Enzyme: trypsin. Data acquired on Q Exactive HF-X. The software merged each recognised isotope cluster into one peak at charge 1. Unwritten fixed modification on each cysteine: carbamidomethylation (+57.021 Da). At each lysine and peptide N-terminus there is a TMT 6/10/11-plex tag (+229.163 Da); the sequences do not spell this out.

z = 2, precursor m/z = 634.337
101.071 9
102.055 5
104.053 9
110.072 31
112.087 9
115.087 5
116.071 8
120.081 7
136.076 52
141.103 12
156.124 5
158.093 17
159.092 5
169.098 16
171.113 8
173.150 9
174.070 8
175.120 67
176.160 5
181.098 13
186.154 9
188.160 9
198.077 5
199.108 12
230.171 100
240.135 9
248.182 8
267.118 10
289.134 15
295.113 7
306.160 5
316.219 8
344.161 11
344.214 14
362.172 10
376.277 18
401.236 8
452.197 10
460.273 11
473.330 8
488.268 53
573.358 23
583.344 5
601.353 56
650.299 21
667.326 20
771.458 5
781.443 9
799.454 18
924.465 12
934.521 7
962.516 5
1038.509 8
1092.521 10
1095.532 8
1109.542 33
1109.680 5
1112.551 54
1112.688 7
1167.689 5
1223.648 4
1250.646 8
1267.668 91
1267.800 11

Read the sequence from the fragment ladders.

The precursor, m/z 634.337 with charge state 2+, has neutral mass 1266.659 Da.

y-ion series, C-terminus onward, starting at 19.018 (water plus a proton):
y1 175.120: +156.102 = R
y2 306.160: +131.040 = M
y? 667.326: +361.166 = an unread stretch
y? 924.465: +257.139 = possibly R + T
Subtract the last y ion from the whole peptide (MH+): 343.20 = N with the terminal +229.16

b ladder as read from the N-terminus, with a proton (1.007) as the base:
b1 344.214: +343.207 = N with the terminal +229.16
b2 401.236: +57.022 = G
b3 488.268: +87.032 = S
b4 601.353: +113.085 = L/I
b6 799.454: +198.101 = possibly P + T
b7 962.516: +163.062 = Y
MH+ - H2O - last b ion: 287.14 = possibly M + R, or T + W

Reading, N- to C-terminus: NGSL[198.101 Da]YMR (unresolved stretches are given as masses). Each L may be isoleucine.

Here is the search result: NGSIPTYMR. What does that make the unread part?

198.101 = PT (calculated 198.100)
Whole peptide: calculated 1266.659 Da, measured 1266.659.

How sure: very strong, 99%
Ions assigned:
  175.120 y1
  306.160 y2
  667.326 y5
  924.465 y8
  344.214 b1
  401.236 b2
  488.268 b3
  601.353 b4
  799.454 b6
  962.516 b7
  158.093 y1-NH3
  289.134 y2-NH3
  452.197 y3-NH3
  650.299 y5-NH3
  583.344 b4-H2O
  781.443 b6-H2O
  316.219 a1
  460.273 a3
  573.358 a4
  771.458 a6
  934.521 a7
  1267.668 prec
  344.161 PTY-H2O internal
  362.172 PTY internal
  104.053 M immonium
  112.087 R-NH3 immonium
  136.076 Y immonium
  230.171 intact tag